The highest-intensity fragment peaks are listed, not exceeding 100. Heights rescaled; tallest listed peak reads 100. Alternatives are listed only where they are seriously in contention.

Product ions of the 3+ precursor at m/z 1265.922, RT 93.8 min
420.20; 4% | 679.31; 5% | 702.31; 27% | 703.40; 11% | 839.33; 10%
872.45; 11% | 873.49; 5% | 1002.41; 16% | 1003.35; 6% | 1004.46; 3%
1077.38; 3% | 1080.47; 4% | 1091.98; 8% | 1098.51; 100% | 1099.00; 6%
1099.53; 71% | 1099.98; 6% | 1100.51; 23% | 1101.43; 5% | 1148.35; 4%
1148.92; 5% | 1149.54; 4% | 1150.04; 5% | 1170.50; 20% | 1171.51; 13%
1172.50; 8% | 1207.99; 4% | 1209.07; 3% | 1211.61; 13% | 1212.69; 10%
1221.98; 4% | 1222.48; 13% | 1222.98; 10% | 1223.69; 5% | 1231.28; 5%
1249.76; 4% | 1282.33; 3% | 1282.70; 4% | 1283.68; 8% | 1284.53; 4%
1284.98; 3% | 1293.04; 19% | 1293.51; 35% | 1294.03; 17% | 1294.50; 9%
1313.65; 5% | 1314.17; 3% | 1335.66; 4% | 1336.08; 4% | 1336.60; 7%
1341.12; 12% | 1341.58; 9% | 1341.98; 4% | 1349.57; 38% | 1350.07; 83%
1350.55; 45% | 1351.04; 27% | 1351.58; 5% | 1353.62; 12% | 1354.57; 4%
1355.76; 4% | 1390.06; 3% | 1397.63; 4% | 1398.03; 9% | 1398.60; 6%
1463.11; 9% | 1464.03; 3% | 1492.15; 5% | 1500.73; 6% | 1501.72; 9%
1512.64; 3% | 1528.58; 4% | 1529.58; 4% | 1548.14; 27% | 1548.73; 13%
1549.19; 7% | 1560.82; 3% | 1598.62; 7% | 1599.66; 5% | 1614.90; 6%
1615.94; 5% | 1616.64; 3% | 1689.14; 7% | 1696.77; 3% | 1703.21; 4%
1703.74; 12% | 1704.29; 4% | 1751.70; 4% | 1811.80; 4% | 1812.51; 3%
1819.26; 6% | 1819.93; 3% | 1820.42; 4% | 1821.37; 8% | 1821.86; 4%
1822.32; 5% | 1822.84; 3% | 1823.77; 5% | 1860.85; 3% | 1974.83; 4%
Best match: [+304.2071]-DC[+57.0215]VC[+57.0215]YPAPMTVSC[+57.0215]QAHNFAAIPEGIPVDSER [0.99]
Intensity explained: 48%
Backbone bonds with an ion: 16 of 30
Observed mass: 3794.744 Da
Ions assigned: 702.31 [y6] | 872.45 [y8] | 1098.51 [y10] | 1211.61 [y11] | 1282.70 [y12] | 1353.62 [y13] | 1500.73 [y14] | 1614.90 [y15] | 1313.65 [y24^2] | 1397.63 [y26^2] | 420.20 [b1] | 679.31 [b3] | 839.33 [b4] | 1002.41 [b5] | 1170.50 [b7] | 1398.60 [b9] | 1598.62 [b11] | 1222.48 [b18^2] | 1293.51 [b20^2] | 1350.07 [b21^2] | 1463.11 [b23^2] | 1548.14 [b25^2] | 1703.74 [b28^2] | 1080.47 [y10-H2O] | 1335.66 [y13-H2O] | 703.40 [y6 13C] | 873.49 [y8 13C] | 1003.35 [b5 13C] | 1171.51 [b7 13C] | 1212.69 [y11 13C] | 1354.57 [y13 13C] | 1599.66 [b11 13C] | 1615.94 [y15 13C]

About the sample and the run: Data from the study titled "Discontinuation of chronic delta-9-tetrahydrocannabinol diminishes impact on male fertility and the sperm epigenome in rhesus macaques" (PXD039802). The sample is from Macaca mulatta. Sample details: run type: fraction series; material: seminal fluid; mixed conditions: pre-THC, moderate THC, heavy THC and post-discontinuation samples plus pooled reference. The digesting enzyme was trypsin. The mass spectrometer was Orbitrap Fusion. Fragment masses are of low resolution, good to about 0.5 m/z.